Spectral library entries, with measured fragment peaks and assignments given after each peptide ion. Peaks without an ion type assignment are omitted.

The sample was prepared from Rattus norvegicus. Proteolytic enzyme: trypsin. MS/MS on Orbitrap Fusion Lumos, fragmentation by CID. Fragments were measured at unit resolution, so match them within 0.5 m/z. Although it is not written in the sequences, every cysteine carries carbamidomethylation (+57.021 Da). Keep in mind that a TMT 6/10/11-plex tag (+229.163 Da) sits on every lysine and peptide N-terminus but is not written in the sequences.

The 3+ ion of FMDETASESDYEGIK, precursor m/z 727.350
376.25 601 y1+
489.27 118 y2+
546.32 315 y3+
547.17 56 y3+ M+1
614.54 102 b9++
662.75 84 b10-H2O++
671.69 91 b10++
675.36 151 y4+
676.38 53 y4+ M+1
721.55 87 precursor-H2O+++
753.51 180 b11++
836.90 52 y13++
838.37 62 y5+
846.31 207 b13++
853.42 52 b5+
903.09 999 b14++
924.43 123 b6+
953.48 48 y6+
1011.42 48 b7+
1140.53 57 b8+
Chance of being right: 99%

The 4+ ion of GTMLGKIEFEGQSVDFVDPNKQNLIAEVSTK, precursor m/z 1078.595
564.36 42 y3+
663.42 34 y4+
792.48 25 y5+
863.53 91 y6+
864.48 38 y6+ M+1
875.72 97 b12++
950.77 999 y13++
976.72 42 y7+
1026.38 260 b15++
1131.25 50 y16++
1150.77 142 b25+++
1206.98 642 b18++
1217.43 96 b27+++
Chance of being right: 99%

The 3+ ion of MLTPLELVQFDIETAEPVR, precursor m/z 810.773
371.25 177 y3+
500.29 360 y4+
563.85 104 b8++
571.28 67 y5+
575.36 83 b3+
653.03 36 y11++
672.35 82 y6+
701.49 92 b10++
801.55 140 y7+
880.03 87 y15++ or b13++
914.55 119 y8+ or b6+
921.43 82 b14-H2O++
930.56 94 b14++
957.02 999 b15-H2O++
966.05 96 b15++
1027.71 65 b7+
1029.56 45 y9+
1030.67 163 b16++
1126.69 74 b8+
1176.57 40 y10+
1254.68 53 b9+
Chance of being right: 99%